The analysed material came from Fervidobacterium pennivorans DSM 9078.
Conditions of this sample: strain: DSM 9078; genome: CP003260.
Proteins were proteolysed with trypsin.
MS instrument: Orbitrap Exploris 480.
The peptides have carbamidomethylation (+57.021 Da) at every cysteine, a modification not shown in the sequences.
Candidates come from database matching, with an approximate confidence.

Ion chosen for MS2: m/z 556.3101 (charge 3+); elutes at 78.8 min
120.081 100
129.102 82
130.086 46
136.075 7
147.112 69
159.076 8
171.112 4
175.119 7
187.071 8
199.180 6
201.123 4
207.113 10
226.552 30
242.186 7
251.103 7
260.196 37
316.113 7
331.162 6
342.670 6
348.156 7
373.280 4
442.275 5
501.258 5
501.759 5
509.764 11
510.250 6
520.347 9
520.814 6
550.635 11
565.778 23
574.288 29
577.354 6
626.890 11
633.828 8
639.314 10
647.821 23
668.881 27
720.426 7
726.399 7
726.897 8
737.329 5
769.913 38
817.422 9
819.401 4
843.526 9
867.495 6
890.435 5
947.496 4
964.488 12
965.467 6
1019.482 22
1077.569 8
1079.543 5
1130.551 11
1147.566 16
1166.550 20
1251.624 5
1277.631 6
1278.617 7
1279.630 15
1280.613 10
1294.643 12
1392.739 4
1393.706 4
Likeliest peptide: KSDVRDVFAEFIIK
Chance of being right: 0.99
Mass error: -0.3 ppm | Bonds covered: 10 of 13 | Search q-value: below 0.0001 | Source protein: Uncharacterized protein (Ferpe_1335, H9UD19) | Observed mass: 1665.908 Da
Identified fragments: immonium F at 120.081, y1-H2O at 129.102, y1 at 147.112, y1-NH3 at 130.086, y13++ at 769.913, y2 at 260.196, b10++ at 574.288, y11++ at 668.881, b11++ at 647.821, b10-NH3++ at 565.778, b10 at 1147.566, b11 at 1294.643, parent-NH3+++ at 550.635, b10-NH3 at 1130.551, b9++ at 509.764, b11-NH3++ at 639.314, y4 at 520.347, y12++ 13C at 726.897, y2-H2O at 242.186, y6 at 720.426, y12++ at 726.399, int. FAE at 348.156, b3 at 331.162, b6-NH3++ at 342.670, y7 at 867.495, b9-NH3++ 13C at 501.759, b9-NH3++ at 501.258, y3 at 373.280, b8 at 947.496